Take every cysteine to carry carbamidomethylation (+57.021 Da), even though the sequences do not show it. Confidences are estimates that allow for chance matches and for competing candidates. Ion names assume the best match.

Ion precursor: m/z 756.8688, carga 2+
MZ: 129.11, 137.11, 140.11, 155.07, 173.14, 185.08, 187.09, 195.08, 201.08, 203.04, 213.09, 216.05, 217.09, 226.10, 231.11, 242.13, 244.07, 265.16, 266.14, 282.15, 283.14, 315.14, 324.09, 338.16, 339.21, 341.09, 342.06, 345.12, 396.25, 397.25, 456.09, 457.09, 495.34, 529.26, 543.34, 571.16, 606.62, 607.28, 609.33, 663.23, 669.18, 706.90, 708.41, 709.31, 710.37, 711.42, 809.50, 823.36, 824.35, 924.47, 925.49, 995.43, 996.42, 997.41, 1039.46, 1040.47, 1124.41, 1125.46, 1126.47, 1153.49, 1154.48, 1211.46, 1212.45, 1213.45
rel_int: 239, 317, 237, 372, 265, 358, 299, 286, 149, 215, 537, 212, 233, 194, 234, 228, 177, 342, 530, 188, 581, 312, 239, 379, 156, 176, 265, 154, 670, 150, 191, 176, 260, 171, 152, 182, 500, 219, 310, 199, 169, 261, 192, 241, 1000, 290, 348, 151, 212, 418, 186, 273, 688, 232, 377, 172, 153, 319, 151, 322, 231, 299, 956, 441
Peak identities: 155.07 is y1 +K(+8); 283.14 is y2 +Q; 396.25 is y3 +I; 495.34 is y4 +V; 609.33 is y5 +N; 710.37 is y6 +T; 809.50 is y7 +V; 924.47 is y8 +D; 1039.46 is y9 +D; 1153.49 is y10 +N; 231.11 is b2 +ET; 137.11 is y1-H2O; 265.16 is y2-H2O; 266.14 is y2-NH3; 213.09 is b2-H2O; 342.06 is b3-H2O; 456.09 is b4-H2O; 571.16 is b5-H2O; 1212.45 is b11-H2O; 203.04 is a2; 397.25 is y3 iso1; 711.42 is y6 iso1; 925.49 is y8 iso1; 1040.47 is y9 iso1; 1154.48 is y10 iso1; 1213.45 is b11-H2O iso1
Best candidate: ETENDDVTNVIQK(+8) (0.99)
Formula: C55[13C]6H101N15[15N]2O27 | Bond coverage: 11 of 12 | Protein: Importin-8 (IPO8, O15397) | Position in protein: 553-565 | Order not shown by the fragments: E1-T2

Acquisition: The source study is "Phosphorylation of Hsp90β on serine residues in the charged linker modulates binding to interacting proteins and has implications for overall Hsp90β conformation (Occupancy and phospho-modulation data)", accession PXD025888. Sample source (organism): Homo sapiens. The measurements were made on Orbitrap Fusion. Low-resolution MS/MS; allow 0.5 m/z on fragment masses.